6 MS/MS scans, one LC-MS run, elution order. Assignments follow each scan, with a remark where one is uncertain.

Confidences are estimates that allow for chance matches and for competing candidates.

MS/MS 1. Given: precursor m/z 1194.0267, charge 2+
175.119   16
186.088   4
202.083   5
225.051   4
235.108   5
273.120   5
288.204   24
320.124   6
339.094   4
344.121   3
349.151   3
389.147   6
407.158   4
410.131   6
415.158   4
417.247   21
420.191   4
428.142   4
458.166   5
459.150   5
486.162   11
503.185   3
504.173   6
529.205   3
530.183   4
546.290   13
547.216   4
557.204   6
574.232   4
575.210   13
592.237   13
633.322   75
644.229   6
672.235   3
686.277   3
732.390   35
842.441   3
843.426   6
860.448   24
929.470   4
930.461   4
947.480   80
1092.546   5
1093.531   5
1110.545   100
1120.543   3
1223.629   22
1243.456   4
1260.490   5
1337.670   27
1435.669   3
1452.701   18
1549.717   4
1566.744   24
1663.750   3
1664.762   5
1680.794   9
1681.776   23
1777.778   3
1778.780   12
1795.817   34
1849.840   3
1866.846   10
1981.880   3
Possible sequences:
* GDFSNANN[+0.9840]NDNIYSQVSEELR [80%]
* GDFSNAN[+0.9840]NNDNIYSQVSEELR [15%]
Fragment matches (first sequence):
175.12 → y1 +R
288.20 → y2 +L
417.25 → y3 +E
546.29 → y4 +E
633.32 → y5 +S
732.39 → y6 +V
860.45 → y7 +Q
947.48 → y8 +S
1110.55 → y9 +Y
1223.63 → y10 +I
1337.67 → y11 +N
1452.70 → y12 +D
1566.74 → y13 +N
1681.78 → y14 +N[+0.9840]
1795.82 → y15 +N
1866.85 → y16 +A
320.12 → b3 +GDF
407.16 → b4 +S
592.24 → b6 +NA
842.44 → y7-H2O
843.43 → y7-NH3
929.47 → y8-H2O
930.46 → y8-NH3
1435.67 → y12-NH3
1549.72 → y13-NH3
1663.75 → y14-H2O
1778.78 → y15-NH3
389.15 → b4-H2O
503.19 → b5-H2O
504.17 → b5-NH3
574.23 → b6-H2O
575.21 → b6-NH3
1260.49 → b12-NH3
186.09 → int. NA
202.08 → int. SN
235.11 → int. FS
273.12 → int. SNA
344.12 → int. NN[+0.9840]N
349.15 → int. FSN
415.16 → int. NANN[+0.9840]
420.19 → int. FSNA
459.15 → int. NN[+0.9840]ND
1664.76 → y14-H2O isotope

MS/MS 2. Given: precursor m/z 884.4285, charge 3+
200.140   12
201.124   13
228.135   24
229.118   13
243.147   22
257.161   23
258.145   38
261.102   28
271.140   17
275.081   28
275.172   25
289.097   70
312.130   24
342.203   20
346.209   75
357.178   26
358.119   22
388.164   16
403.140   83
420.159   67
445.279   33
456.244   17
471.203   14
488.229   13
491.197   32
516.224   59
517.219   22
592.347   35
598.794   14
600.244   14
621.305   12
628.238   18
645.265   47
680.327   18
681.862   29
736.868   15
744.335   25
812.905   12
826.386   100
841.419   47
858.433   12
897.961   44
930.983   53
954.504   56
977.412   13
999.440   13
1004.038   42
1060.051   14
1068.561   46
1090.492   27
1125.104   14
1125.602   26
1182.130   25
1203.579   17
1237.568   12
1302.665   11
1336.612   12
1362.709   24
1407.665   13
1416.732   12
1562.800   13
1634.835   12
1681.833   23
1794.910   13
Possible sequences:
* C[+39.9949]YLAWNPPLHDGGANISHYIIEK [40%]
* other [60%]
Fragment matches:
1416.73 → y13
930.98 → y17^2+
420.16 → b3 +C[+39.9949]YL
491.20 → b4 +A
258.15 → y2-H2O
243.15 → y4-NH3^2+

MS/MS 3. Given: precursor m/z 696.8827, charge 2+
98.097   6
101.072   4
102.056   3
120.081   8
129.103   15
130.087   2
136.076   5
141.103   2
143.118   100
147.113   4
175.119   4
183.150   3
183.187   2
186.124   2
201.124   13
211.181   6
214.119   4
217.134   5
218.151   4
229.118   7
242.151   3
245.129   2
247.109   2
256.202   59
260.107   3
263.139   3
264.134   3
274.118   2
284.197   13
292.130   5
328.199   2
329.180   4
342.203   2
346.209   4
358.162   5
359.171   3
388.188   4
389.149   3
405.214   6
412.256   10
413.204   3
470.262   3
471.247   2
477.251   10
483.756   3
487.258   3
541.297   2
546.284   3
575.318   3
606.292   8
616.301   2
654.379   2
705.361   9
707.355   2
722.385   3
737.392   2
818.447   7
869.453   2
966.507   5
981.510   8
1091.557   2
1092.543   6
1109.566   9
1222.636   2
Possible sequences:
* [+57.0215]-IIQYIVEMQAK [70%]
* other [30%]
Fragment matches:
147.11 → y1 +K
218.15 → y2 +A
346.21 → y3 +Q
477.25 → y4 +M
606.29 → y5 +E
705.36 → y6 +V
818.45 → y7 +I
981.51 → y8 +Y
1109.57 → y9 +Q
284.20 → b2 +[+57.0215]-II
412.26 → b3 +Q
575.32 → b4 +Y
129.10 → y1-H2O
130.09 → y1-NH3
201.12 → y2-NH3
328.20 → y3-H2O
329.18 → y3-NH3
1091.56 → y9-H2O
1092.54 → y9-NH3
546.28 → y9-H2O^2+
143.12 → a1
256.20 → a2
229.12 → int. VE
242.15 → int. IQ
260.11 → int. MQ
264.13 → int. QY-CO
292.13 → int. QY
342.20 → int. IVE
389.15 → int. EMQ
405.21 → int. IQY
101.07 → imm. Q
102.06 → imm. E
136.08 → imm. Y

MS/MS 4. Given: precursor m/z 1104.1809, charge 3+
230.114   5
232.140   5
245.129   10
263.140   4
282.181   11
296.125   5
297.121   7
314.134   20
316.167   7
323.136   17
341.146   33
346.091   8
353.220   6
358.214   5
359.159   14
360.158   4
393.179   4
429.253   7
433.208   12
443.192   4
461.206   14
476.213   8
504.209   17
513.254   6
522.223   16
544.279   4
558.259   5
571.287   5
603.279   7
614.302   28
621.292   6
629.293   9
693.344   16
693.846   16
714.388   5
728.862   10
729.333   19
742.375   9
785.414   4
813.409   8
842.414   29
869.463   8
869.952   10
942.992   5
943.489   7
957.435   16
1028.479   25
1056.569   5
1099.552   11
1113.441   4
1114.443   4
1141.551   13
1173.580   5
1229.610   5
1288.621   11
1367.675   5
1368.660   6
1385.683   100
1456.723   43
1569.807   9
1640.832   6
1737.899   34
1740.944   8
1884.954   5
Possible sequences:
* ETQYVDDDFPTDFPAIAPFLADIDTSH[+57.0215]GR [70%]
* other [30%]
Fragment matches:
232.14 → y2 +GR
513.25 → y4 +SH[+57.0215]
614.30 → y5 +T
729.33 → y6 +D
842.41 → y7 +I
957.44 → y8 +D
1028.48 → y9 +A
1141.55 → y10 +L
571.29 → y10^2+
1288.62 → y11 +F
1385.68 → y12 +P
693.34 → y12^2+
1456.72 → y13 +A
728.86 → y13^2+
1569.81 → y14 +I
785.41 → y14^2+
1640.83 → y15 +A
1737.90 → y16 +P
869.46 → y16^2+
1884.95 → y17 +F
942.99 → y17^2+
1099.55 → y20^2+ +PTD
359.16 → b3 +ETQ
522.22 → b4 +Y
621.29 → b5 +V
1113.44 → b9
1367.68 → y12-H2O
1368.66 → y12-NH3
341.15 → b3-H2O
504.21 → b4-H2O
603.28 → b5-H2O
230.11 → int. TQ
245.13 → int. FP
263.14 → int. YV
282.18 → int. PAI
296.13 → int. PTD-H2O
314.13 → int. PTD
316.17 → int. FPA
346.09 → int. DDD
353.22 → int. PAIA
358.21 → int. PFL
360.16 → int. DFP
393.18 → int. TQY
429.25 → int. FPAI
461.21 → int. DFPT
544.28 → int. PFLAD
558.26 → int. PTDFP
629.29 → int. PTDFPA
693.85 → y12^2+ isotope
943.49 → y17^2+ isotope
1114.44 → b9 isotope

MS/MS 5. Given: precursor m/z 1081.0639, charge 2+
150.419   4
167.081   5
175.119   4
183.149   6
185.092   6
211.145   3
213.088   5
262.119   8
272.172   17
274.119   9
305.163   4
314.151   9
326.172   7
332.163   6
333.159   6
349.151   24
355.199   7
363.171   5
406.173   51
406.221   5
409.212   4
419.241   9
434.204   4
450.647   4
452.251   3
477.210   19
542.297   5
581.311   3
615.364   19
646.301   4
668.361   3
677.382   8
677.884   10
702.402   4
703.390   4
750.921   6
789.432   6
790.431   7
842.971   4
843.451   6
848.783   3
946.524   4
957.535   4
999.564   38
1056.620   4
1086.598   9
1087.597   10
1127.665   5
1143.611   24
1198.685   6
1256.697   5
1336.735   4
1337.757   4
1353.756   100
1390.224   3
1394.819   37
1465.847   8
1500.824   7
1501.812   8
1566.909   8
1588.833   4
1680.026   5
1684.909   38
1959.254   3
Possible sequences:
* [+43.0058]-TFGGAPSFPLGSPLSSPVFPR [90%]
Fragment matches:
175.12 → y1 +R
272.17 → y2 +P
419.24 → y3 +F
615.36 → y5 +PV
702.40 → y6 +S
789.43 → y7 +S
999.56 → y9 +PL
1086.60 → y10 +S
1143.61 → y11 +G
1256.70 → y12 +L
1353.76 → y13 +P
677.38 → y13^2+
1500.82 → y14 +F
750.92 → y14^2+
1684.91 → y16 +PS
349.15 → b3 +[+43.0058]-TFG
406.17 → b4 +G
477.21 → b5 +A
1336.74 → y13-NH3
274.12 → b2-H2O
167.08 → int. PS-H2O
183.15 → int. PL-CO
185.09 → int. PS
211.15 → int. PL
262.12 → int. FGG
314.15 → int. PSF-H2O
332.16 → int. PSF
333.16 → int. FGGA
355.20 → int. PLGS
452.25 → int. PLGSP
542.30 → int. PSFPL
677.88 → y13^2+ isotope
1087.60 → y10 isotope

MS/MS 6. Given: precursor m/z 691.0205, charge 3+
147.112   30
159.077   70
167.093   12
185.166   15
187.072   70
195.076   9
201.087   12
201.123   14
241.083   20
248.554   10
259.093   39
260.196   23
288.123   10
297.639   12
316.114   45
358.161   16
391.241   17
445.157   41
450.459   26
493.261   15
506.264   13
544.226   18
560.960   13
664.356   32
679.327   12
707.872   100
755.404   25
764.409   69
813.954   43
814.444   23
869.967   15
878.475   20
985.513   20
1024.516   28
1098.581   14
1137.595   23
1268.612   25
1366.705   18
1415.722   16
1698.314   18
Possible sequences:
* DAEEVISQTIH[+57.0215]TIADMIK [70%]
* other [30%]
Fragment matches:
147.11 → y1 +K
260.20 → y2 +I
391.24 → y3 +M
506.26 → y4 +D
985.51 → y8
493.26 → y8^2+
664.36 → y11^2+ +QTI
707.87 → y12^2+ +S
764.41 → y13^2+ +I
813.95 → y14^2+ +V
878.48 → y15^2+ +E
187.07 → b2 +DA
316.11 → b3 +E
445.16 → b4 +E
544.23 → b5 +V
755.40 → y13-H2O^2+
159.08 → a2
288.12 → a3
201.09 → int. AE
201.12 → int. IS
241.08 → int. EE-H2O
259.09 → int. EE
358.16 → int. EEV

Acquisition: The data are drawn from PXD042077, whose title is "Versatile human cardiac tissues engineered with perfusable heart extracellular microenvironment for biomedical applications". The biological material was derived from Sus scrofa domesticus. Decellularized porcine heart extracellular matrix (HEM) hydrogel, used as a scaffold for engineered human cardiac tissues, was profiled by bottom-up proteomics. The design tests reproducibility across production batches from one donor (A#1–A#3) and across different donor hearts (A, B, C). Recorded for this sample: material: decellularized heart extracellular matrix hydrogel. enzyme=trypsin. Fragmentation: HCD; instrument: Q Exactive HF.